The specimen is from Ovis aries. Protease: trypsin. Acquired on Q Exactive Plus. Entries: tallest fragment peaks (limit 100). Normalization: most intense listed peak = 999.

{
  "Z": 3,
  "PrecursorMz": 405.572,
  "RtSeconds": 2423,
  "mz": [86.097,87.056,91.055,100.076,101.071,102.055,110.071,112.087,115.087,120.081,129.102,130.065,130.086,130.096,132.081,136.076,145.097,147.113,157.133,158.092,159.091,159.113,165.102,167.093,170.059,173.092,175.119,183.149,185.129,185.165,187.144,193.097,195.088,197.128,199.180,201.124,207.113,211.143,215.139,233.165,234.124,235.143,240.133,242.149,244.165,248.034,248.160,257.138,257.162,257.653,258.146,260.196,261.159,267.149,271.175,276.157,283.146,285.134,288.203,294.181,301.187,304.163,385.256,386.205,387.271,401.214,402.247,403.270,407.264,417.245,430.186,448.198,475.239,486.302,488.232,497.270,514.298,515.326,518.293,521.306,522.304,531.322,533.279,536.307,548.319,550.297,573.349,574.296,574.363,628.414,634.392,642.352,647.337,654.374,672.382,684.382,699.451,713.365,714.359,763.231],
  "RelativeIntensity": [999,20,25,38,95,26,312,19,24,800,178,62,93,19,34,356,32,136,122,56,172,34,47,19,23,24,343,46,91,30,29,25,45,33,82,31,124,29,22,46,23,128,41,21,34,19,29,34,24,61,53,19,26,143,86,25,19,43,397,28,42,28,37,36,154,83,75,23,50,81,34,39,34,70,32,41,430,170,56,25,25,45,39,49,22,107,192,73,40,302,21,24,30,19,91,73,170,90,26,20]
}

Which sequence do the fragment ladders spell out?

The precursor's neutral mass is 1213.694 Da, given m/z 405.572 and charge 3+.

Starting from water plus a proton (19.018), the y series reads from the C-terminus:
y1 175.119: +156.101 = R
y2 288.203: +113.084 = L/I
y3 387.271: +99.068 = V
y4 573.349: +186.078 = W
Mass difference, last y ion to MH+: 641.35 = a stretch of undetermined residues

Reading from the N-terminal end, the b series starts at a proton (1.007):
b2 257.162: +256.155 = perhaps K + Q (order unknown)
b4 401.214: +144.052 = perhaps G + S (order unknown)
b5 514.298: +113.084 = L/I
b6 642.352: +128.054 = Q

These singly charged ions give only part of the sequence: {256.155}{144.052}LQWVLR. Each L may be isoleucine.

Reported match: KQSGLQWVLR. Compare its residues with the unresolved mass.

Gap 256.155 -> KQ (256.154)
Gap 144.052 -> SG (144.053)
Peptide mass: 1213.693 Da (calculated).

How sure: confident, 99%
Peaks accounted for:
  175.119 y1
  288.203 y2
  387.271 y3
  573.349 y4
  257.162 b2
  401.214 b4
  514.298 b5
  257.653 b5^2+
  642.352 b6
  158.092 y1-NH3
  271.175 y2-NH3
  684.382 y5-NH3
  240.133 b2-NH3
  120.081 b2-H2O^2+
  497.270 b5-NH3
  486.302 a5
  242.149 int(LQ)
  258.146 int(SGL)
  386.205 int(QSGL)
  86.097 L/I immonium
  101.071 Q immonium
  112.087 R-NH3 immonium
  159.091 W immonium